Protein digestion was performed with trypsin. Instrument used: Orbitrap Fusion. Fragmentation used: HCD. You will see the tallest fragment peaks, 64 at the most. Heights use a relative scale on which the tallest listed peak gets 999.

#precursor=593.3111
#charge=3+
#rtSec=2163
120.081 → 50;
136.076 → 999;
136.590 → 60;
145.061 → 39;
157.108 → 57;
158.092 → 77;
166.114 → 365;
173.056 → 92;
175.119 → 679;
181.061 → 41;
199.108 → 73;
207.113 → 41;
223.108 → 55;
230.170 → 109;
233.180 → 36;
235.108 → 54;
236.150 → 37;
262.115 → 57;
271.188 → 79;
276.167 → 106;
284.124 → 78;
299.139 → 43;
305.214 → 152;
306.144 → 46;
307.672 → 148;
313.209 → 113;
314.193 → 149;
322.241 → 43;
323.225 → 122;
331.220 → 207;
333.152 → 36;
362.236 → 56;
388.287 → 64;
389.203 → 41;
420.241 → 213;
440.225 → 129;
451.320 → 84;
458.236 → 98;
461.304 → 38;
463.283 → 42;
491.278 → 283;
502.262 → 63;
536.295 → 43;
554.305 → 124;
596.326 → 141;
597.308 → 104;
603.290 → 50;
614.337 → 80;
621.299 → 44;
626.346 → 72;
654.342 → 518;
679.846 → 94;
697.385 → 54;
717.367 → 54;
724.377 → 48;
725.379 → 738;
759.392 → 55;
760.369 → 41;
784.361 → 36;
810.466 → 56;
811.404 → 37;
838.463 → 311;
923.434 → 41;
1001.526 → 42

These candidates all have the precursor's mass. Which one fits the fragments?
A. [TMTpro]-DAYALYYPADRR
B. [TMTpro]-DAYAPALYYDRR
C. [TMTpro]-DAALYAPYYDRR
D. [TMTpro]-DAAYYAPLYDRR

[TMTpro]-DAYALYYPADRR, choice A.

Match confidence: 0.99
Ions assigned: 175.119 y1, 331.220 y2, 166.114 y2(2+), 614.337 y5, 307.672 y5(2+), 389.203 y6(2+), 679.846 y11(2+), 420.241 b1, 491.278 b2, 654.342 b3, 725.379 b4, 838.463 b5, 1001.526 b6, 157.108 y1-18, 158.092 y1-17, 313.209 y2-18, 314.193 y2-17, 596.326 y5-18, 597.308 y5-17, 759.392 y6-18, 760.369 y6-17, 923.434 y7-17, 463.283 a2, 626.346 a3, 697.385 a4, 810.466 a5, 207.113 internal AY-28, 235.108 internal AY, 284.124 internal PAD, 306.144 internal AYA, 440.225 internal PADR, 136.076 immonium Y, 305.214 cleaved tag